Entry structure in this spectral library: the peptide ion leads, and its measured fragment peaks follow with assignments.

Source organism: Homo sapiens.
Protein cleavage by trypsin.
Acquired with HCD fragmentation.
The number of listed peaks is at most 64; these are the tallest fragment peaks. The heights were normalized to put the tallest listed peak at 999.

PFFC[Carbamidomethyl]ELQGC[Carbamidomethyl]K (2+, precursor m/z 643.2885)
101.071 22 imm Q
120.081 147 imm F
129.102 91 y1-H2O
130.087 45 y1-NH3
133.043 36 imm C(cam)
136.076 102
147.113 129 y1
171.113 75
173.129 20
199.108 65
217.133 999 a2
233.129 35
245.128 656 b2
249.160 31
261.123 21
267.148 57 int(FF-CO)
290.080 21 int(C[Carbamidomethyl]E)
295.145 26 int(FF)
307.143 71 y2
308.107 30 int(FC[Carbamidomethyl])
359.190 23
362.171 35
364.164 236 y3
392.197 121 b3
416.213 27
425.226 25
437.147 42 int(FC[Carbamidomethyl]E)
447.694 28 y7 2+
463.218 21
474.211 24 y4-H2O
475.195 55 y4-NH3
492.222 108 y4
521.228 40 y8 2+
524.231 21 a4
552.222 36 b4
560.784 20
563.276 26
583.784 31
592.786 114
594.760 23 y9 2+
605.307 124 y5
611.307 29
634.295 29
634.777 26 parent-NH3 2+
681.269 48 b5
710.324 33
711.315 27
734.349 142 y6
759.396 23
794.357 38 b6
811.374 20
812.360 33
823.402 38
849.446 39
860.444 25
877.351 21 y7-NH3
894.380 344 y7
922.413 37 b7
924.449 86
1023.519 29
1041.448 737 y8
1087.514 60
1089.501 20
1188.518 283 y9
How sure: 99%

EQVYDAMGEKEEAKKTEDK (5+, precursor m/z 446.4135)
102.055 99 a1
104.053 528 imm M
119.049 61
127.087 130
129.066 308
129.102 659 y1-H2O
130.086 144 y1-NH3
136.076 999 imm Y
141.066 93
147.076 46
147.113 209 y1
159.076 201 int(DA-CO)
167.052 35
173.128 61
175.090 100
183.113 69
187.071 132 int(DA)
195.076 65
200.139 40 int(AK)
212.103 122
223.071 41
233.092 49
235.144 110
240.098 464 b2-H2O
240.134 64
251.102 74 int(YD-CO)
258.108 184 b2
262.139 265 y2
279.097 162 int(YD)
294.144 54
310.666 35 y5 2+
311.171 134
339.166 218 b3-H2O
350.134 66 int(YDA)
357.176 102 b3
378.165 74 int(VYD)
410.232 141 y7 2+
439.561 49
458.568 85
464.571 608 y12 3+
468.722 38
468.973 41
492.227 113 y4
508.252 270 y13 3+
530.269 53 y9-H2O 2+
531.931 142 y14 3+
539.274 65 y9 2+
564.270 50
565.787 39
570.273 217 y15 3+
573.252 34
600.229 34
603.322 138 y10 2+
620.325 102 y5
623.300 55
624.627 72 y16 3+
632.308 50
635.267 45 b5
654.000 47
673.351 37
687.348 62 y12-H2O 2+
696.353 275 y12 2+
761.873 81 y13 2+
797.392 45 y14 2+
How sure: 99%